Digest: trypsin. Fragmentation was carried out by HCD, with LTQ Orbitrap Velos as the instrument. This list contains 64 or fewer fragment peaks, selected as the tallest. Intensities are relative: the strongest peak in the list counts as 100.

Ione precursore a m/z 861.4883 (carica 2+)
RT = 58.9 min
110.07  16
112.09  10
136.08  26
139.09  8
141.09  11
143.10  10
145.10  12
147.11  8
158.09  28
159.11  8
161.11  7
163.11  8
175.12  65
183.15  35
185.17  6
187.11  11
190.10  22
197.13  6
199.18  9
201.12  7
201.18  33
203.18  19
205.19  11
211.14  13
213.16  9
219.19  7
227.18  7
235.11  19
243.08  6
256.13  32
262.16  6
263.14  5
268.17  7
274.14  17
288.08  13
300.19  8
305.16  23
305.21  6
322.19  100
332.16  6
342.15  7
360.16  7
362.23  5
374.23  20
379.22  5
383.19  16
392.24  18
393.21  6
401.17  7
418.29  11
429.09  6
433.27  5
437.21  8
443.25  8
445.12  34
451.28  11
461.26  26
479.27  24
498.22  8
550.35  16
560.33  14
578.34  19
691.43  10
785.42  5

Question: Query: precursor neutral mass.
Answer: Using (m/z − 1.00728) × 2, the mass is 1720.962 Da.

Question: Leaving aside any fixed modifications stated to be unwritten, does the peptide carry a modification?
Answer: Reportable modification: yes; an iTRAQ 8-plex tag on the N-terminus.

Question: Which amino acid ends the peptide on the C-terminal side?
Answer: It is arginine (R).

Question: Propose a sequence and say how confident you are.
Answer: [iTRAQ8plex]-SSVLLVPLGDDFR
Estimated probability: 0.99
Competing matches: none close

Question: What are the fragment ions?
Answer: 112.09: Imm-R-NH3; 158.09: y1-NH3; 175.12: y1; 268.17: int(PLG); 288.08: int(GDD); 300.19: int(SVL); 305.16: y2-NH3; 305.21: intact tag; 322.19: y2; 383.19: int(PLGD); 392.24: b1; 401.17: int(LGDD); 437.21: y3; 451.28: a2; 461.26: b2-H2O; 479.27: b2; 498.22: int(PLGDD); 550.35: a3; 560.33: b3-H2O; 578.34: b3; 691.43: b4

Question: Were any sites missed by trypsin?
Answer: The peptide contains none.

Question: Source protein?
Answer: Alpha-mannosidase (Man2a2, A0A0G2JWG1, Rattus norvegicus), residues 416 to 428.

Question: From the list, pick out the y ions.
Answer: y1, y2 and y3.

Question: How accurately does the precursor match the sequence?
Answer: With a calculated m/z of 861.4906, the error comes to -2.7 ppm.